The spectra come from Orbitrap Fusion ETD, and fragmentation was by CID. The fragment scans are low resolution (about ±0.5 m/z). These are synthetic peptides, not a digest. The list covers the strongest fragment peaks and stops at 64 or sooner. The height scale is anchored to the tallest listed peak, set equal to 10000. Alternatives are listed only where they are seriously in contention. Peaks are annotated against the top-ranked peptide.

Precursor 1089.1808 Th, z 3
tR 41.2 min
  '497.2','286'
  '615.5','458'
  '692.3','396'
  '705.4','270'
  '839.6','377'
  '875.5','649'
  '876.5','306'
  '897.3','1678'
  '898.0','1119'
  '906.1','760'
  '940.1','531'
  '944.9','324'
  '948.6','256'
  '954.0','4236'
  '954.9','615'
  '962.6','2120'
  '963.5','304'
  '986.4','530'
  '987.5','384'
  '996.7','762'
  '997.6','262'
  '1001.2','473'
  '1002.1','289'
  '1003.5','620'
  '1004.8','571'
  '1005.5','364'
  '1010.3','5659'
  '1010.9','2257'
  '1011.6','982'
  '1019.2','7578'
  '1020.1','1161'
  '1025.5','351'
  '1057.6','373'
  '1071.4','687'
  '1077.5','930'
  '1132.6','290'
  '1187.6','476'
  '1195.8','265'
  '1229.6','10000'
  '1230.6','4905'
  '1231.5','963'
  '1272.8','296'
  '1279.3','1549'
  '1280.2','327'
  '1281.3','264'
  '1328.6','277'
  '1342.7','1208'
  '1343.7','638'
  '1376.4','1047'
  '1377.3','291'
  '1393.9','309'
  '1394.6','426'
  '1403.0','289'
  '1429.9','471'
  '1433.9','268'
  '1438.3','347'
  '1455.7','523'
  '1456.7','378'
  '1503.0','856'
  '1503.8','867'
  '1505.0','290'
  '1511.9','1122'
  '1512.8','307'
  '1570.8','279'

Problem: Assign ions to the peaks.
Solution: b5-H2O at 497.2; y11(2+) at 615.5; b7-NH3 at 692.3; y6 at 705.4; y8 at 875.5; y8 iso1 at 876.5; b25(3+) or b17-H2O(2+) at 897.3; b17(2+) at 906.1; b18(2+) at 962.6; y9 at 1003.5; b19-H2O(2+) at 1010.3; b19(2+) at 1019.2; y10 at 1132.6; y11 at 1229.6; y23(2+) at 1279.3; y12 at 1342.7; y12 iso1 at 1343.7; y25(2+) at 1376.4; y26(2+) at 1433.9; b27(2+) at 1438.3; y13 at 1455.7; y13 iso1 at 1456.7; b28(2+) at 1511.9; y14 at 1570.8

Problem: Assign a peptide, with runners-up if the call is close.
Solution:
  QEAADGHPAMSSHFTQDLLPEQGIQDAFPK	99%

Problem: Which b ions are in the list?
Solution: b17, b18, b19, b27 and b28.